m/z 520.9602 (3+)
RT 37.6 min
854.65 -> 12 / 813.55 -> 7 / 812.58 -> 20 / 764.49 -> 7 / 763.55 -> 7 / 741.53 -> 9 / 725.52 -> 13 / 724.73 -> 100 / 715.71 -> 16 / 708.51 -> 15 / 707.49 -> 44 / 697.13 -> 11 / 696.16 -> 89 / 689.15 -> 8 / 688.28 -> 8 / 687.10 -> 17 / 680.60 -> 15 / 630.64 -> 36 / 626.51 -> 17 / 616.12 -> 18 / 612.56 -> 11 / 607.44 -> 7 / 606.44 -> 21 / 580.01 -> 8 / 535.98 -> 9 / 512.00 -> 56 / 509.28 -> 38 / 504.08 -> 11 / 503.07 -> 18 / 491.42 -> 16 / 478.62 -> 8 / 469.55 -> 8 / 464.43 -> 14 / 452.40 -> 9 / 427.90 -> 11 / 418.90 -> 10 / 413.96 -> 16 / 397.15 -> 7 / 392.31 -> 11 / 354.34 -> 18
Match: LGMTKPLITDVGSTK
Probability correct: 0.99
Close rivals: nothing close
Molecular formula: C68H121N17O22S | Mass error: -0.3 ppm | Explained intensity: 56% | Order taken from the database: K5-L7, G12-K15
Marked peaks:
354.34  y7++
392.31  y4
418.90  b8-H2O++
427.90  b8++
469.55  b9-H2O++
478.62  b9++
491.42  y5
535.98  b10++
580.01  y11++
606.44  y6
607.44  y6 M+1
630.64  y12++
696.16  y13++
707.49  y7
708.51  y7 M+1
724.73  y14++
741.53  b7
854.65  b8

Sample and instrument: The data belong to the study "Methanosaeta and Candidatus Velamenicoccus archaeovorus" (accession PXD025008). Experimental condition: run type: fraction series; organism: Methanosaeta and Candidatus Velamenicoccus archaeovorus (enrichment culture); material: cells; medium: methanogenic medium with limonene as carbon source; fraction: gel slice 10. The digesting enzyme was trypsin. MS/MS on LTQ Orbitrap Velos, fragmentation by CID. Low-resolution MS/MS; allow 0.5 m/z on fragment masses.